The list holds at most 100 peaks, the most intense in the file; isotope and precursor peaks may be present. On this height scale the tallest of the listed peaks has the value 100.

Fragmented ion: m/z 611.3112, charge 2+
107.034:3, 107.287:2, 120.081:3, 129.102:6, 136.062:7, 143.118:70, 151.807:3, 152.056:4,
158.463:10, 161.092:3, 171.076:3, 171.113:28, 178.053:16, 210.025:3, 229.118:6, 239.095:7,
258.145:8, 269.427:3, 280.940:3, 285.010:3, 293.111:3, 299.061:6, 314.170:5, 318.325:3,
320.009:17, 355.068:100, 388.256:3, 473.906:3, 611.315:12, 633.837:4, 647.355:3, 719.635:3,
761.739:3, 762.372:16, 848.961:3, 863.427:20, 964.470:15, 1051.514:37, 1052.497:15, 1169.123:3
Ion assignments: y3 at 388.256; y5 at 647.355; y6 at 762.372; y7 at 863.427; y8 at 964.470; y9 at 1051.514; b2 at 171.113; b3 at 258.145; y1-H2O at 129.102; a2 at 143.118; parent^2 at 611.315
Peptide: AVSTTDQMLQK
Chance of being right: 0.99
Molecular formula: C50H88N14O19S | Calculated mass: 1220.6071 Da | Mass error: +0.6 ppm | Matched intensity: 47% | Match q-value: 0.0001 | Protein match: Flagellar basal-body rod protein FlgG (flgG, P0ABX7) | Residues: 246-256 | Taxon: Escherichia coli | Neutral mass: 1220.608 Da | Order not fixed by the main ion series: A1-V2, Q7-M8, L9-K11

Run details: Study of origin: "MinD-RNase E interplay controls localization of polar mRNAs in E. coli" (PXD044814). The specimen is from Escherichia coli. Sample details: strain: chi1488 (minicell-producing); material: minicells (cell poles); extract: anti-GFP pull-down of MS2-GFP-bound RNA, on-bead tryptic digest. Protein cleavage by trypsin. Recorded on Q Exactive Plus. The software merged each recognised isotope cluster into one peak at charge 1.